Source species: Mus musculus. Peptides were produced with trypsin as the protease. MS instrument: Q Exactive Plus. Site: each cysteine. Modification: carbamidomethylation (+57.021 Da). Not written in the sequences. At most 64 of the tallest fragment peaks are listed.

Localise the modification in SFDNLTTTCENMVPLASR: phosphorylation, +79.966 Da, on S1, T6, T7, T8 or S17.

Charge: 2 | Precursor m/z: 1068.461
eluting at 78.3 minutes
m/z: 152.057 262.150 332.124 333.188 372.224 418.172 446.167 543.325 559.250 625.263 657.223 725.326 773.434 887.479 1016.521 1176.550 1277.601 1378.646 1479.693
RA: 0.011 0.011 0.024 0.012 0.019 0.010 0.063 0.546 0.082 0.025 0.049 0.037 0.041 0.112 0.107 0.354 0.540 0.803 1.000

Supporting ion data: b5 at 657.223 and y13 at 1479.693. Fit: S1, not T6. With the modification on S1 there is a fit to b5 at 657.223, y12 at 1378.646 and y13 at 1479.693; with it on T7 there is not. Modification at S1 explains y11 at 1277.601, y12 at 1378.646 and y13 at 1479.693; modification at T8 does not. Site = S1; peptide = S(ph)FDNLTTTCENMVPLASR.

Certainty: 99%
Peak labels: 262.150 -> y2, 332.124 -> b3-H3PO4, 333.188 -> y3, 446.167 -> b4-H3PO4, 543.325 -> y5, 559.250 -> b5-H3PO4, 657.223 -> b5, 773.434 -> y7, 887.479 -> y8, 1016.521 -> y9, 1176.550 -> y10, 1277.601 -> y11, 1378.646 -> y12, 1479.693 -> y13